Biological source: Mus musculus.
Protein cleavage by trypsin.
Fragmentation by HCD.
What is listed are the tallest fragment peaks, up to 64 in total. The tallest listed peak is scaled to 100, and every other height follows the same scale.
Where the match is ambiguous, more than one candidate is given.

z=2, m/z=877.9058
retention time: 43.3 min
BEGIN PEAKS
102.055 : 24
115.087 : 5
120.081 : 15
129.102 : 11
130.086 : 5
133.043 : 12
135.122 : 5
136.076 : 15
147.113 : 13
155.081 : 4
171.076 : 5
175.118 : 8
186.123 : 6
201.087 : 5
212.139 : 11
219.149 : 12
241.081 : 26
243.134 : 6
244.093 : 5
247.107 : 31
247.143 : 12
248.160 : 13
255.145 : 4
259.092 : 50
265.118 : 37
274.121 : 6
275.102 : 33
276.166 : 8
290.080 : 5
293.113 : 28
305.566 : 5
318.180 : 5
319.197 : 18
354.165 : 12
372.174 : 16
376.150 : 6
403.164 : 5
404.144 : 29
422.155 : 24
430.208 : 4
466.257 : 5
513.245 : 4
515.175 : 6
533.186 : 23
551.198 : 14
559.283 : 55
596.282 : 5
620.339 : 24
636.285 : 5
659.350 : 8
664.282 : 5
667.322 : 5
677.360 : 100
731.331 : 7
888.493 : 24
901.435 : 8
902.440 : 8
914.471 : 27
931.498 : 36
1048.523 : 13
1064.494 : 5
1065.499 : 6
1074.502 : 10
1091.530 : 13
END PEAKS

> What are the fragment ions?
677.360 y7, 259.092 int EE, 265.118 a2, 931.498 y9, 275.102 b2-18, 404.144 b3-18, 293.113 b2, 914.471 y9-17, 241.081 int EE-18, 102.055 a1, 422.155 b3, 620.339 y6, 533.186 b4-18, 319.197 y3, 372.174 int EEL, 120.081 imm F, 136.076 imm Y, 551.198 b4, 147.113 y1, 248.160 y2, 1091.530 y10, 133.043 imm C(cam), 354.165 int EEL-18, 129.102 y1-18, 1074.502 y10-17, 659.350 y7-18, 274.121 int LC(cam), 243.134 int EL, 636.285 a5, 403.164 int ELC(cam), 130.086 y1-17, 664.282 b5, 255.145 int PR(cit), 155.081 int GP

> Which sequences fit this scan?
1) EYEELC(cam)PR(cit)GPGFATK (very likely, 90%)